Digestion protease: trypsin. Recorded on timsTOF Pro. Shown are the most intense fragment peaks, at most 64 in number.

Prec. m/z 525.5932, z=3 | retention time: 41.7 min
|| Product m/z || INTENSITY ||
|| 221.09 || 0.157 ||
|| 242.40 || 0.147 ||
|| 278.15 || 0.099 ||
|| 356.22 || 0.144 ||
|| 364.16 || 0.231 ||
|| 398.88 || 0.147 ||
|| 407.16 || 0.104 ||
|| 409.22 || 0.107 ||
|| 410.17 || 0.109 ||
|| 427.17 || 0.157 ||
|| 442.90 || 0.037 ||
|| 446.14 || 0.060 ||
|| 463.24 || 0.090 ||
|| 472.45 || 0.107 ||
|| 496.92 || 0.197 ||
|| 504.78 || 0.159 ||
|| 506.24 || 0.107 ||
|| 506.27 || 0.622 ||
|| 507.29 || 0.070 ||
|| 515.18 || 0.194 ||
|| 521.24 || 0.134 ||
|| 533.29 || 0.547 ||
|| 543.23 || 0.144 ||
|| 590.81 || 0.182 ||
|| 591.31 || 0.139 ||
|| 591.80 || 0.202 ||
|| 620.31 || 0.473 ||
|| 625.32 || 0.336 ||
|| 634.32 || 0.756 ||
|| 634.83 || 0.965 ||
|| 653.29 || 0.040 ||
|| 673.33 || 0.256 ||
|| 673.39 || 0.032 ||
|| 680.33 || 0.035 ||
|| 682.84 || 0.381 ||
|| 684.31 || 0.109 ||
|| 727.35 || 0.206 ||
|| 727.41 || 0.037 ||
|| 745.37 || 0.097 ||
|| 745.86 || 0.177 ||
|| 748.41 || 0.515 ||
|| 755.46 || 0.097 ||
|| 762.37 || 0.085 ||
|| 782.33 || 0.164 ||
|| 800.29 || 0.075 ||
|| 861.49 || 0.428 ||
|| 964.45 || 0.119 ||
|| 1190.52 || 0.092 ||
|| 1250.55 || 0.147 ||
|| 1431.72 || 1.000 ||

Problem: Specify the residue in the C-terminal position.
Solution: Arginine, R.

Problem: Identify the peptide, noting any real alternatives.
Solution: SGYSDGFIKNPAYR
Estimated confidence: 99%

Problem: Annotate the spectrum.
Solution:
y11 2+ M+1 634.83
y11 2+ 634.32
y4 506.27
y9 2+ 533.29
y6 748.41
y5 620.31
y7 861.49
y11-H2O 2+ 625.32
y8 2+ 504.78
y3 409.22
int SDGF 407.16

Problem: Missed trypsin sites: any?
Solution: Total missed: 1 (after K9).

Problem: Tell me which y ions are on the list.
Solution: y3, y4, y5, y6, y7, y8, y9 and y11.